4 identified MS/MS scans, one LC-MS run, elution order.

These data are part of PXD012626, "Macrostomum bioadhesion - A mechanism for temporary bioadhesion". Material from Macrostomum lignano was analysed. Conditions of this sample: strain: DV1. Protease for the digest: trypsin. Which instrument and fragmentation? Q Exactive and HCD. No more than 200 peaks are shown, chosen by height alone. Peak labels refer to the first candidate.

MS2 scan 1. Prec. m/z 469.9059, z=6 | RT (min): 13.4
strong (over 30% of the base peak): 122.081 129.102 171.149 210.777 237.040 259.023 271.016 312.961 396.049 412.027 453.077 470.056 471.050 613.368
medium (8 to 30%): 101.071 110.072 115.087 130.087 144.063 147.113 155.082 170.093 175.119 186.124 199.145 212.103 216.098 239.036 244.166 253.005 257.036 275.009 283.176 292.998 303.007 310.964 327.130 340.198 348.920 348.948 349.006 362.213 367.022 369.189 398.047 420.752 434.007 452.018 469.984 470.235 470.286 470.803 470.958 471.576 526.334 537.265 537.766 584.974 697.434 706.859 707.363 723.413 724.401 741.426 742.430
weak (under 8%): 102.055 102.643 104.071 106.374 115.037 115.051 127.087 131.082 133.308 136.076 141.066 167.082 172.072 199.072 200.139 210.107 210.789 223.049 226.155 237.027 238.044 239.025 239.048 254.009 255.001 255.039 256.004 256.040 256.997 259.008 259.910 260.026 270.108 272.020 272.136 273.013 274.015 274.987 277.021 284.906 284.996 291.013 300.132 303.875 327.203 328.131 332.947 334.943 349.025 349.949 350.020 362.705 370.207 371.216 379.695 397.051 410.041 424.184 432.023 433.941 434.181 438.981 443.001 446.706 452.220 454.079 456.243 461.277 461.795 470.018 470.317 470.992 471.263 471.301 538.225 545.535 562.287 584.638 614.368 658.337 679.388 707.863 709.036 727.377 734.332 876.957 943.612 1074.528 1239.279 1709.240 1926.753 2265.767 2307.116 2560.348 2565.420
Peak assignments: y1 = 147.113, y5 = 562.287, y7 = 734.332, y11^2+ = 537.265, y14^2+ = 658.337, y15^2+ = 706.859, y15^3+ = 471.576, y19^3+ = 584.638, b2 = 155.082, b3 = 270.108, b4 = 327.130, b5 = 424.184, b6 = 538.225, y1-H2O = 129.102, y1-NH3 = 130.087, a2 = 127.087, Q immonium = 101.071, E immonium = 102.055, b4 isotope = 328.131, y11^2+ isotope = 537.766, y19^3+ isotope = 584.974, y15^2+ isotope = 707.363, y15^2+ 2nd isotope = 707.863
Candidates, best first:
1. PGDGPNPGGGGAKPGGKPGGKPGGKGDAQSEK isolated at M+1, probability 90%
Backbone bonds with an ion: 12 of 31
Stretches of unproven order: P1-G2, P7-K13, P14-K17, G19-K21, P22-K25, G26-D27, A28-E31

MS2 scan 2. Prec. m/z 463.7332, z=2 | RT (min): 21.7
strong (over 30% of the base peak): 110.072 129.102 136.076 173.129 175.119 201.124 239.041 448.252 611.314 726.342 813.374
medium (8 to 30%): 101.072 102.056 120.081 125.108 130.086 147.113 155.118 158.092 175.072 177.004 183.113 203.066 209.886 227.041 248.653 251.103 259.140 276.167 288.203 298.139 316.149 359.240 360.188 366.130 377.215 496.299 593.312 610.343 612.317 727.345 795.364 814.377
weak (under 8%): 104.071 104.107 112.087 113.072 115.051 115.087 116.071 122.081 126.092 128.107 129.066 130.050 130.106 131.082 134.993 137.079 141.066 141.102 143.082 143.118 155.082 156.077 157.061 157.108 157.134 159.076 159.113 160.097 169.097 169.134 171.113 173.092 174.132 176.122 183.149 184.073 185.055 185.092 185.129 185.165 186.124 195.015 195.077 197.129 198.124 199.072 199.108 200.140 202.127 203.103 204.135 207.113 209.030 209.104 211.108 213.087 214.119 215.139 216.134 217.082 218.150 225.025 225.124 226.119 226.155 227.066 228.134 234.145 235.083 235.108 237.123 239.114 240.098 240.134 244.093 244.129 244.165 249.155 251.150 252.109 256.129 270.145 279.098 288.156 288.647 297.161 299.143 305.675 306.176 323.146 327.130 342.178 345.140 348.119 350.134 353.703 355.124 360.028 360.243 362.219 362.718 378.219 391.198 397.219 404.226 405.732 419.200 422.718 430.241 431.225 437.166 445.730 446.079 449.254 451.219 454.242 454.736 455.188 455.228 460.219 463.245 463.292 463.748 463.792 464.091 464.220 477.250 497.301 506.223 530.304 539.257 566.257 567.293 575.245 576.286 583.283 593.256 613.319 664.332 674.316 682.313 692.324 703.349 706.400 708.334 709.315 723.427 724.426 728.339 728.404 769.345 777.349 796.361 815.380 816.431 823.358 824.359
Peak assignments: y1 = 175.119, y2 = 276.167, y3 = 377.215, y4 = 448.252, y5 = 611.314, y6 = 726.342, y7 = 813.374, b2 = 201.124, b3 = 316.149, y1-H2O = 157.108, y1-NH3 = 158.092, y2-NH3 = 259.140, y3-NH3 = 360.188, y4-H2O = 430.241, y4-NH3 = 431.225, y6-H2O = 708.334, y6-NH3 = 709.315, y7-H2O = 795.364, b2-H2O = 183.113, b3-H2O = 298.139, a2 = 173.129, a3 = 288.156, AT-H2O internal = 155.082, AT internal = 173.092, SD-CO internal = 175.072, SD-H2O internal = 185.055, TT-H2O internal = 185.092, SD internal = 203.066, TT internal = 203.103, YA-CO internal = 207.113, YA internal = 235.108, DY-CO internal = 251.103, DY internal = 279.098, SDY-H2O internal = 348.119, DYA internal = 350.134, SDY internal = 366.130, SDYA internal = 437.166, R-NH3 immonium = 112.087, Y immonium = 136.076, Y immonium isotope = 137.079, a2 isotope = 174.132, y1 isotope = 176.122, b2 isotope = 202.127, b3-H2O isotope = 299.143, y3 isotope = 378.219, y4 isotope = 449.254, y5 isotope = 612.317, y5 2nd isotope = 613.319, y6 isotope = 727.345, y7-H2O isotope = 796.361, y7 isotope = 814.377, y7 2nd isotope = 815.380
Candidates, best first:
1. LSDYATTR, probability 99%
Backbone bonds with an ion: 7 of 7
Stretches of unproven order: none

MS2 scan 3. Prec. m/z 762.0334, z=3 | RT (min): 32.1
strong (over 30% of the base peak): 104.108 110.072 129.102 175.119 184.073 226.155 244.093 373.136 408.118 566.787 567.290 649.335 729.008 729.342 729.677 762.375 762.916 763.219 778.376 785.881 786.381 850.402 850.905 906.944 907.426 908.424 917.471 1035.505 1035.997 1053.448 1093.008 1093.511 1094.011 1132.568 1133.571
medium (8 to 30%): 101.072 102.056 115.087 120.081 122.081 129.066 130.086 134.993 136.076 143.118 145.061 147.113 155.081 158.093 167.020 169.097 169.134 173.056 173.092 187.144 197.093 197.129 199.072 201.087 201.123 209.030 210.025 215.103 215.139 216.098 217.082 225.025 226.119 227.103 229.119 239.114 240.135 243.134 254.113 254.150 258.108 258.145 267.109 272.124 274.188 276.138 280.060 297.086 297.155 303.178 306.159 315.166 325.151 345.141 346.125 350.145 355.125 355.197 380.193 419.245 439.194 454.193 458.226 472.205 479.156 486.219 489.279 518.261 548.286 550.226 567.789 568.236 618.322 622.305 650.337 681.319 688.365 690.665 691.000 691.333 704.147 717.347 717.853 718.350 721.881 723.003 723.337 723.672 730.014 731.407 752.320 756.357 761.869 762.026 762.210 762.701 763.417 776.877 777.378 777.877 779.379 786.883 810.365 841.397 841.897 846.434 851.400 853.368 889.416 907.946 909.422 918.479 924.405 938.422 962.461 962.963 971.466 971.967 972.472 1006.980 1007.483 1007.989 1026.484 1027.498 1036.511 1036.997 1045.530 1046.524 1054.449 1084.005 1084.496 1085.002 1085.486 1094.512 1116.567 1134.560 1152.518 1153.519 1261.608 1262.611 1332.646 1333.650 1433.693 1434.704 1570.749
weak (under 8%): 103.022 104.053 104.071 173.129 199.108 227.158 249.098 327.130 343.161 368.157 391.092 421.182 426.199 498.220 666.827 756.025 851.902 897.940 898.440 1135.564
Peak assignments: y1 = 175.119, y2 = 306.159, y3 = 419.245, y4 = 548.286, y5 = 649.335, y6 = 778.376, y7 = 907.426, y8 = 1035.505, y8^2+ = 518.261, y9 = 1132.568, y9^2+ = 566.787, y10 = 1261.608, y11 = 1332.646, y11^2+ = 666.827, y12 = 1433.693, y12^2+ = 717.347, y13 = 1570.749, y13^2+ = 785.881, y14^2+ = 850.402, y15^2+ = 906.944, y16^2+ = 971.466, y17^2+ = 1006.980, y18^3+ = 690.665, y19^2+ = 1093.008, y19^3+ = 729.008, b2 = 215.103, b3 = 272.124, b4 = 343.161, b5 = 472.205, b8^2+ = 426.199, b11 = 1152.518, y1-NH3 = 158.093, y7-H2O = 889.416, y10-H2O^2+ = 622.305, y13-H2O^2+ = 776.877, y14-H2O^2+ = 841.397, y15-H2O^2+ = 897.940, y16-H2O^2+ = 962.461, y18-H2O^2+ = 1026.484, y19-H2O^2+ = 1084.005, b2-H2O = 197.093, b3-H2O = 254.113, b4-H2O = 325.151, b5-H2O = 454.193, a4 = 315.166, p-H2O^3+ = 756.025, p^3+ = 762.026, GA-CO internal = 101.072, GA internal = 129.066, N[Deamidated]G-CO internal = 145.061, TA-H2O internal = 155.081, N[Deamidated]G internal = 173.056, TA internal = 173.092, EP-CO internal = 199.108, AE internal = 201.087, EI-CO internal = 215.139, PK internal = 226.155, EP internal = 227.103, HT internal = 239.114, KE-H2O internal = 240.135, EI internal = 243.134, N[Deamidated]GA internal = 244.093, EH-H2O internal = 249.098, GAE internal = 258.108, KE internal = 258.145, EH internal = 267.109, EHT-H2O internal = 350.145, EPK internal = 355.197, EHT internal = 368.157, N[Deamidated]GAE internal = 373.136, IEH internal = 380.193, EHTA internal = 439.194, E immonium = 102.056, M immonium = 104.053, H immonium = 110.072, PK internal isotope = 227.158, y9^2+ isotope = 567.290, y9^2+ 2nd isotope = 567.789, y5 isotope = 650.337, y18^3+ isotope = 691.000, y18^3+ 2nd isotope = 691.333, y12^2+ isotope = 717.853, y12^2+ 2nd isotope = 718.350, y19^3+ isotope = 729.342, y19^3+ 2nd isotope = 729.677, y19^3+ 3rd isotope = 730.014, p-H2O^3+ isotope = 756.357, y13-H2O^2+ isotope = 777.378, y13-H2O^2+ 2nd isotope = 777.877, y6 isotope = 779.379, y13^2+ isotope = 786.381, y13^2+ 2nd isotope = 786.883, y14-H2O^2+ isotope = 841.897, y14^2+ isotope = 850.905, y14^2+ 2nd isotope = 851.400, y14^2+ 3rd isotope = 851.902, y15-H2O^2+ isotope = 898.440, y7 isotope = 908.424, y7 2nd isotope = 909.422, y16-H2O^2+ isotope = 962.963, y16^2+ isotope = 971.967, y16^2+ 2nd isotope = 972.472, y17^2+ isotope = 1007.483, y17^2+ 2nd isotope = 1007.989, y8 isotope = 1036.511, y19^2+ isotope = 1093.511, y19^2+ 2nd isotope = 1094.011, y19^2+ 3rd isotope = 1094.512, y9 isotope = 1133.571, b11 isotope = 1153.519, y10 isotope = 1262.611, y11 isotope = 1333.650, y12 isotope = 1434.704
Candidates, best first:
1. VN[Deamidated]GAEIEHTAEPKEETEIMR, probability 99%
Backbone bonds with an ion: 19 of 19
Stretches of unproven order: none

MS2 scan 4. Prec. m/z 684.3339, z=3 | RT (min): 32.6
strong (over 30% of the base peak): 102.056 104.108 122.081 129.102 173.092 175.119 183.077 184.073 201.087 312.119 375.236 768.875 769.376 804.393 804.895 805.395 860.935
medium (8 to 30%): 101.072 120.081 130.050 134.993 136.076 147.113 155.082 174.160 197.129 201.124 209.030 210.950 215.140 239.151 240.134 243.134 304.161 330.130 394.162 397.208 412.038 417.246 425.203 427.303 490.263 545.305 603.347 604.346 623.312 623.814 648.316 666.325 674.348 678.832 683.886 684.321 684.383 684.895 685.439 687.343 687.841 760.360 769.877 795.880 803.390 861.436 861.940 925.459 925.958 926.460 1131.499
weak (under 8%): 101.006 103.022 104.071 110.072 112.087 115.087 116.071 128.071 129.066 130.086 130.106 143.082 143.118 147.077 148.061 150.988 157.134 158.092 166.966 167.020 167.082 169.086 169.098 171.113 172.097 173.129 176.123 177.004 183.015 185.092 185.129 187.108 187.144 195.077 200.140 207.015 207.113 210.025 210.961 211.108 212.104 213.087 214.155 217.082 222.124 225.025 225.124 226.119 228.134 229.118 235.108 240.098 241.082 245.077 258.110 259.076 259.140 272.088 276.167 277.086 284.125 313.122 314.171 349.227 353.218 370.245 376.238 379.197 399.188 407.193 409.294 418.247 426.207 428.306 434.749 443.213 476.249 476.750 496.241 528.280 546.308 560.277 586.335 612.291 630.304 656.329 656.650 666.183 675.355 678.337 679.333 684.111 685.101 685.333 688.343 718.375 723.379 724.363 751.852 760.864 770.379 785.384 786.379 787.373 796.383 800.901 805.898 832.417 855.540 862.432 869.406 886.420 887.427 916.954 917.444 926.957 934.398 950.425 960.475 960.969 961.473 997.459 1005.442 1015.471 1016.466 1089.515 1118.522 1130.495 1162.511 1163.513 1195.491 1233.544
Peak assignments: y1 = 175.119, y2 = 276.167, y3 = 375.236, y4 = 490.263, y5 = 603.347, y6 = 718.375, y7 = 832.417, y8 = 960.475, y9 = 1089.515, y10^2+ = 623.312, y11^2+ = 687.343, y12^2+ = 768.875, y13^2+ = 804.393, y14^2+ = 860.935, y15^2+ = 925.459, y16^2+ = 960.969, b2 = 201.087, b3 = 330.130, b4 = 443.213, b8 = 961.473, y1-NH3 = 158.092, y2-NH3 = 259.140, y11-NH3^2+ = 678.832, y12-NH3^2+ = 760.360, y13-NH3^2+ = 795.880, b2-H2O = 183.077, b3-H2O = 312.119, b4-H2O = 425.203, b5-H2O = 496.241, a1 = 102.056, a2 = 173.092, LA-CO internal = 157.134, VT-CO internal = 173.129, LA internal = 185.129, VT internal = 201.124, AY-CO internal = 207.113, EL-CO internal = 215.140, EL-H2O internal = 225.124, DL internal = 229.118, AY internal = 235.108, EQ-H2O internal = 240.098, EL internal = 243.134, EQ internal = 258.110, AEL internal = 314.171, LAYQ internal = 476.249, Q immonium = 101.072, R-NH3 immonium = 112.087, Y immonium = 136.076, y1 isotope = 176.123, b3-H2O isotope = 313.122, y3 isotope = 376.238, b4-H2O isotope = 426.207, y5 isotope = 604.346, y10^2+ isotope = 623.814, y11-NH3^2+ isotope = 679.333, y11^2+ isotope = 687.841, y11^2+ 2nd isotope = 688.343, y12-NH3^2+ isotope = 760.864, y12^2+ isotope = 769.376, y12^2+ 2nd isotope = 769.877, y12^2+ 3rd isotope = 770.379, y13-NH3^2+ isotope = 796.383, y13^2+ isotope = 804.895, y13^2+ 2nd isotope = 805.395, y13^2+ 3rd isotope = 805.898, y14^2+ isotope = 861.436, y14^2+ 2nd isotope = 861.940, y15^2+ isotope = 925.958, y15^2+ 2nd isotope = 926.460, y15^2+ 3rd isotope = 926.957
Candidates, best first:
1. EAELAYQREQNDLDVTR isolated at M+1, probability 99%
Backbone bonds with an ion: 16 of 16
Stretches of unproven order: none